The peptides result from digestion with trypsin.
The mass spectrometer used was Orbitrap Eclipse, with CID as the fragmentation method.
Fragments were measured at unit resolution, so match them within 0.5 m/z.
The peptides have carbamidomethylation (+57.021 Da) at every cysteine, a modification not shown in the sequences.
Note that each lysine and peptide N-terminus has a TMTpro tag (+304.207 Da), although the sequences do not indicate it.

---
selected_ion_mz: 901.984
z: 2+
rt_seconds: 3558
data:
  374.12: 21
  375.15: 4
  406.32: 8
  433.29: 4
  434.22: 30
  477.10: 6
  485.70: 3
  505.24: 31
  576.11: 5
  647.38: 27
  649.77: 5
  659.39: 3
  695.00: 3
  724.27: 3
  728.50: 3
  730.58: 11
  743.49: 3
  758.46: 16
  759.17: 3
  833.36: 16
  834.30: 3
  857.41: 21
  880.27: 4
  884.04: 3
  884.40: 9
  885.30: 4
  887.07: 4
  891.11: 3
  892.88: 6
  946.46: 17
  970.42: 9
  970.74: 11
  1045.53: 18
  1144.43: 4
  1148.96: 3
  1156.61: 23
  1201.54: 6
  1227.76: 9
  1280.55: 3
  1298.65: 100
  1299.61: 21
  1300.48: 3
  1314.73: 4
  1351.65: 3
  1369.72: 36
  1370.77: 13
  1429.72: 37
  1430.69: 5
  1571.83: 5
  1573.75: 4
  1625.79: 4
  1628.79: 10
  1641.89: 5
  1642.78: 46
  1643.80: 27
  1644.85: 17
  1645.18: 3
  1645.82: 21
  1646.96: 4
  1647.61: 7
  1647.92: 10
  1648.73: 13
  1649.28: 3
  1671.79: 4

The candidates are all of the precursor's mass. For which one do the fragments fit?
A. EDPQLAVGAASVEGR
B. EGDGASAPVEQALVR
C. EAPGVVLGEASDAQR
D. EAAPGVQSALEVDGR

C = EAPGVVLGEASDAQR.

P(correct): 99%
Interpreted peaks: y3 +AQR (374.12), y5 +SD (576.11), y6 +A (647.38), y8 +GE (833.36), y9 +L (946.46), y10 +V (1045.53), y11 +V (1144.43), y12 +G (1201.54), y13 +P (1298.65), y13++ (649.77), y14 +A (1369.72), b1 +E (434.22), b2 +A (505.24), b4 +PG (659.39), b5 +V (758.46), b6 +V (857.41), b7 +L (970.74), b9 +GE (1156.61), b10 +A (1227.76), b11 +S (1314.73), b12 +D (1429.72), b14 +AQ (1628.79), y13-H2O (1280.55), y14-H2O (1351.65), a1 (406.32), prec-H2O++ (892.88), y3 M+1 (375.15), y8 M+1 (834.30), y13 M+1 (1299.61), y14 M+1 (1370.77), b12 M+1 (1430.69)